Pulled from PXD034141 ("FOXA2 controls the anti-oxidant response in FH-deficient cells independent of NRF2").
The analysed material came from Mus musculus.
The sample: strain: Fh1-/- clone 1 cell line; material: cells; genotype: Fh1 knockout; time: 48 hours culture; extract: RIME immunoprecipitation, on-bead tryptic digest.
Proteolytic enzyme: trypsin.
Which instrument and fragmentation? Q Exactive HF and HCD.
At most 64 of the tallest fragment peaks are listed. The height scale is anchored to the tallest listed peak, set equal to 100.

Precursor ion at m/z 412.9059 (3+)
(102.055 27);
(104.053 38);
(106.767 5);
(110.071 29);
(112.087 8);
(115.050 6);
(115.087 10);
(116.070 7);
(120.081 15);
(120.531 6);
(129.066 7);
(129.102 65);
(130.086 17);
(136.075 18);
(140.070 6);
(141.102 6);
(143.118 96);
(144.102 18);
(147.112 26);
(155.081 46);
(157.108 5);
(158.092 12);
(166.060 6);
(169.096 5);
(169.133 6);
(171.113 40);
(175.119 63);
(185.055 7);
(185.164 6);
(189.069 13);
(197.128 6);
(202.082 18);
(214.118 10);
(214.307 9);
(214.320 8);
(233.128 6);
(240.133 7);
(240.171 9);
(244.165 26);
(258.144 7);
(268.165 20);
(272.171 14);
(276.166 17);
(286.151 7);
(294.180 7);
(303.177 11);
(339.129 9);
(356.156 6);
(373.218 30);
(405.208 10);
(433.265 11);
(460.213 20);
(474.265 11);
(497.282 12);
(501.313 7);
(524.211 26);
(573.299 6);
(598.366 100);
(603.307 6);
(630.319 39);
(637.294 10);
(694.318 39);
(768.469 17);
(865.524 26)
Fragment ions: 175.119 (y1 +R), 272.171 (y2 +P), 501.313 (y4 +TK), 598.366 (y5 +P), 768.469 (y7 +GL), 865.524 (y8 +P), 433.265 (y8++), 171.113 (b2 +AV), 258.144 (b3 +S), 157.108 (y1-H2O), 158.092 (y1-NH3), 240.133 (b3-H2O), 474.265 (b10-H2O++), 143.118 (a2), 268.165 (internal PGL), 356.156 (internal SNPG), 112.087 (imm(R-NH3))
Peptide matches:
1. AVSNPGLPTKPR: 98%
Modified residues: none
Monoisotopic mass: 1235.6986 Da
Mass error: -2.2 ppm
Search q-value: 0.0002
Protein: Protein SPT2 homolog (Spty2d1, Q68FG3)
Taxon: Mus musculus
Observed mass: 1235.696 Da
Order not shown by the fragments: A1-V2, G6-L7, T9-K10